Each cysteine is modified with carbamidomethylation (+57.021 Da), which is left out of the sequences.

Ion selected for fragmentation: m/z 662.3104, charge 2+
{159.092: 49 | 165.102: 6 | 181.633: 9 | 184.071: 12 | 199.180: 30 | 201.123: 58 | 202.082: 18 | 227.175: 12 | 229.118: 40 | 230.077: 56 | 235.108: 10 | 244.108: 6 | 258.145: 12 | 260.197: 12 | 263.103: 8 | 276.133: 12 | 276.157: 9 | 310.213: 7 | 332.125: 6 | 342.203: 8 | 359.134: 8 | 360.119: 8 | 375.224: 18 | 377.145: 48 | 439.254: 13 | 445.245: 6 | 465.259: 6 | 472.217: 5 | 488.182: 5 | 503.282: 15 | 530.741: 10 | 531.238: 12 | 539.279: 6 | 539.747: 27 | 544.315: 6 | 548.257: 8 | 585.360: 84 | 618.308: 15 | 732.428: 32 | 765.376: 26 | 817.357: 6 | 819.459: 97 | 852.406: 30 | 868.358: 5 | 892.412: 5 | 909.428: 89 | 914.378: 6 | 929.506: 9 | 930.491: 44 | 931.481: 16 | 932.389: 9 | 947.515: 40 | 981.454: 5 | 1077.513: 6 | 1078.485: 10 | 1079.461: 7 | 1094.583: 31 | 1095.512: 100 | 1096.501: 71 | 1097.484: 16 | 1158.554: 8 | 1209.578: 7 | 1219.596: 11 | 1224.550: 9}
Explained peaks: 260.197: y2 +LK, 503.282: y4 +NE, 618.308: y5 +D, 765.376: y6 +F, 852.406: y7 +S, 909.428: y8 +G, 1095.512: y9 +W, 548.257: y9^2, 1224.550: y10 +E, 229.118: b2 +VE, 472.217: b4 +WG, 1078.485: y9-NH3, 539.747: y9-NH3^2, 201.123: a2, 377.145: FDN internal, 159.092: imm. W
Best match: VEWGSFDNELK
Confidence: 99%
Mods: none; Elemental formula: C60H86N14O20; Theoretical neutral mass: 1322.6143 Da; Error: -6.1 ppm; Bond coverage: 8 of 10; Specificity: one end was not made by the enzyme

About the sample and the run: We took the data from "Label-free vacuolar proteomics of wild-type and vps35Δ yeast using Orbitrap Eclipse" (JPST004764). The sample originates from Saccharomyces cerevisiae. Vacuole isolation from stationary-phase cells; digestion with the Preomics iST kit; label-free DDA on an Orbitrap Eclipse with FAIMS (-45/-65 V); Proteome Discoverer search against UniProt yeast, 1% FDR. Sample details: strain: BY4741; material: isolated vacuoles; genotype: wild type; time: stationary phase. The proteins were cleaved with trypsin. MS instrument: Orbitrap Eclipse | fragmentation: HCD.